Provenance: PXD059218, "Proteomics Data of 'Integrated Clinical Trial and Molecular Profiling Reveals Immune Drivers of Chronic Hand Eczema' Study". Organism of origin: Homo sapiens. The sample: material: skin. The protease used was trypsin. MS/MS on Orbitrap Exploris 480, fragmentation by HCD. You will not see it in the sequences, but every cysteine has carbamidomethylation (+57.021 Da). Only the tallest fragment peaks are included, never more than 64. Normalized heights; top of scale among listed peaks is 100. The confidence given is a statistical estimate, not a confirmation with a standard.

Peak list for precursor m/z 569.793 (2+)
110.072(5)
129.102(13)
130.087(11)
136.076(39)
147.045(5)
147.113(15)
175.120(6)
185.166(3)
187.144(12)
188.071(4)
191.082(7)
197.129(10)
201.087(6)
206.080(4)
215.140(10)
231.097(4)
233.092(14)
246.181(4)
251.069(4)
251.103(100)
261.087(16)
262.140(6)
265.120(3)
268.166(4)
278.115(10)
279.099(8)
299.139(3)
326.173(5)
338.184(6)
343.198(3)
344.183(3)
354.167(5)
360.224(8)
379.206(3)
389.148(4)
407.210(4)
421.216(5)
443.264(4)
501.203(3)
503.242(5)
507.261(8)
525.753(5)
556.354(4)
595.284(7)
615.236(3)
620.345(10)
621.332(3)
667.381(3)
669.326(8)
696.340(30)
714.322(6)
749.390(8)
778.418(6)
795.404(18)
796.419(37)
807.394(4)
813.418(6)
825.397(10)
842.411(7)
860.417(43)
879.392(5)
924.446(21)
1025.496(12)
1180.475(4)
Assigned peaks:
ion	m/z
y1	175.120
a2	187.144
b2-H2O	197.129
b2	215.140
b3-H2O	326.173
b3	344.183
y3	379.206
y5	595.284
y6	696.340
y7	795.404
y8	924.446
y9	1025.496
Hits: {"ITEVTSEGFR": "confident"}
Elemental formula: C49H79N13O18 | Monoisotopic mass: 1137.5666 Da | Matched intensity: 21% | Backbone bonds with an ion: 7 of 9 | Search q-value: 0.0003 | From protein: Collagen alpha-1(XII) chain (COL12A1, Q99715) | Protein's organism: Homo sapiens | Neutral mass: 1137.571 Da | Order not shown by the fragments: S6-E7, G8-F9